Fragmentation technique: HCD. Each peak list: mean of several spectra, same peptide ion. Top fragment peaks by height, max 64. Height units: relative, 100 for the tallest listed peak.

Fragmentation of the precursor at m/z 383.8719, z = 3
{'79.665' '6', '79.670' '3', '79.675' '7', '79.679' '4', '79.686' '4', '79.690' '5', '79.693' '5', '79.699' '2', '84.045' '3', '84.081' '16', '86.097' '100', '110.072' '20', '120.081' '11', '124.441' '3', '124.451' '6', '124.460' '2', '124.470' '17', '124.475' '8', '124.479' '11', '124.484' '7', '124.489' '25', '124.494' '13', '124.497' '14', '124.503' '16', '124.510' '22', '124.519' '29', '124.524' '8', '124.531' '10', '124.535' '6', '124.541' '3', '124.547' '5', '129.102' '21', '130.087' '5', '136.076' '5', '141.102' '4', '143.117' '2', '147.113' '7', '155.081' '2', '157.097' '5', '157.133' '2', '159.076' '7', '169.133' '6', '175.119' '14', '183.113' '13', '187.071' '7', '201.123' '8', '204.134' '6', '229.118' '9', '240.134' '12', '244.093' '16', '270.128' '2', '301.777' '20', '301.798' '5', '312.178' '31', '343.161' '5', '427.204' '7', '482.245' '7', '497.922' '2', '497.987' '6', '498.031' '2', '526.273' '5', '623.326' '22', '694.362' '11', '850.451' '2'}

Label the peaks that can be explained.
  86.097 imm(L/I)
  110.072 imm(H)
  175.119 y(1)
  201.123 a(2)
  229.118 b(2)
  244.093 DAG internal
  312.178 y(2)
  343.161 DAGV internal
  427.204 y(3)
  526.273 y(4)
  623.326 y(5)
  694.362 y(6)
  850.451 y(8)

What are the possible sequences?
IDAGVAPVDHR - 99%

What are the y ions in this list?
y1, y2, y3, y4, y5, y6 and y8.

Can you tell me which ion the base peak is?
That peak, m/z 86.097, is imm(L/I): the immonium ion of leucine or isoleucine.